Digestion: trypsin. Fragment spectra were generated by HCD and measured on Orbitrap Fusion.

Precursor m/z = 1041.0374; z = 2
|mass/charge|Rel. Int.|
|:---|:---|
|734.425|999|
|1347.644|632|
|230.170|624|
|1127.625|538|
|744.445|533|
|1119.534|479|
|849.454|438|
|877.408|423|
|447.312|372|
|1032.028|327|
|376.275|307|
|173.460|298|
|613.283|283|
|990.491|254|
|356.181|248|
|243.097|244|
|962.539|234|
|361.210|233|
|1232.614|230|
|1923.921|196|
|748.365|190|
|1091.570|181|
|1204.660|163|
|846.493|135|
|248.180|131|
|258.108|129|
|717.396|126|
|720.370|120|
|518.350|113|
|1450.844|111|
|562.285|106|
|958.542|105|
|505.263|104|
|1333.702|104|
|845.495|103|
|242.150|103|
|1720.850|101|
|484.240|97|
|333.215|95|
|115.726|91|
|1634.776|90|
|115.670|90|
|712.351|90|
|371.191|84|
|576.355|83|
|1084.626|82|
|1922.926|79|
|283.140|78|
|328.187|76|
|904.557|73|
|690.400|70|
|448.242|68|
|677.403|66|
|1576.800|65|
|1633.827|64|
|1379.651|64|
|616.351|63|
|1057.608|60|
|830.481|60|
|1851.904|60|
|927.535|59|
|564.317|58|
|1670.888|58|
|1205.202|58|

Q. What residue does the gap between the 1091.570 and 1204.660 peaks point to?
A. The gap comes to 113.090. The residue that fits is leucine or isoleucine (L/I), residue mass 113.084.

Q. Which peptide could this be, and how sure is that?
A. {"(tmt)-MSGGWELELN(deam)GTEAK(tmt)": "very strong"}

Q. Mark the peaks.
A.
376.275 y1
447.312 y2
576.355 y3
677.403 y4
734.425 y5
849.454 y6
962.539 y7
1091.570 y8
1204.660 y9
1333.702 y10
1576.800 y12
1633.827 y13
1720.850 y14
361.210 b1
448.242 b2
505.263 b3
562.285 b4
748.365 b5
877.408 b6
990.491 b7
1119.534 b8
1232.614 b9
1347.644 b10
717.396 y5-17
333.215 a1
720.370 a5
1032.028 p-18^2+
230.170 whole tag

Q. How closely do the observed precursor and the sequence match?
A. Taking 1041.0349 as the calculated m/z, the error equals +2.4 ppm.

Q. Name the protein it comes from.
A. Complement component 1 Q subcomponent-binding protein, mitochondrial (C1QBP, Q07021), residues 105 to 119.